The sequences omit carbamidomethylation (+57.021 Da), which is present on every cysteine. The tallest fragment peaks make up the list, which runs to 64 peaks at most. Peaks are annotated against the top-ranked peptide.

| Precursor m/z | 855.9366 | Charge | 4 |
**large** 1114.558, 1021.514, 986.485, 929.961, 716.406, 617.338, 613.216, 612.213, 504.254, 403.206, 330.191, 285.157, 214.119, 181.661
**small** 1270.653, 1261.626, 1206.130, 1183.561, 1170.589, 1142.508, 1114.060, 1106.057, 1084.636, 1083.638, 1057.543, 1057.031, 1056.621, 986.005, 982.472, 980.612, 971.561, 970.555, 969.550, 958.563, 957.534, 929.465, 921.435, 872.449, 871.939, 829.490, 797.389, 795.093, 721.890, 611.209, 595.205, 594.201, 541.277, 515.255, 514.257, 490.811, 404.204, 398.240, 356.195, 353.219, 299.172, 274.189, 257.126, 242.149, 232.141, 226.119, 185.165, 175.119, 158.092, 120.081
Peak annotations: 175.119 is y1+ +R; 232.141 is y2+ +G; 403.206 is y4+ +GN; 504.254 is y5+ +T; 617.338 is y6+ +I; 716.406 is y7+ +V; 829.490 is y8+ +L; 1056.621 is y11+ +VGA; 721.890 is y14++ +RDD; 871.939 is y17++ +NAD; 929.465 is y18++ +D; 986.005 is y19++ +I; 1021.514 is y20++ +A; 1057.031 is y21++ +A; 1114.060 is y22++ +N; 1170.589 is y23++ +L; 1206.130 is y24++ +A; 214.119 is b2+ +VN; 285.157 is b3+ +A; 398.240 is b4+ +L; 158.092 is y1-NH3+; 1261.626 is y25-NH3++; 226.119 is internal GPA; 242.149 is internal ALG; 257.126 is internal QQ; 299.172 is internal NAL; 356.195 is internal NALG; 929.961 is y18++ isotope; 1114.558 is y22++ isotope
Likeliest peptide: VNALGPAMQQALNAAIDNADRDDVGALVITGNGR (99%)
Molecular formula: C142H238N46O50S
Precursor mass error: -1.2 ppm
Bond coverage: 20 of 33
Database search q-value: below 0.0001
Observed mass: 3419.717 Da

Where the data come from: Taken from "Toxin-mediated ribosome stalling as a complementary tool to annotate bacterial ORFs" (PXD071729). Species of origin: Mycobacterium tuberculosis H37Rv. Proteolysis: trypsin. The peptides were measured on Orbitrap Eclipse.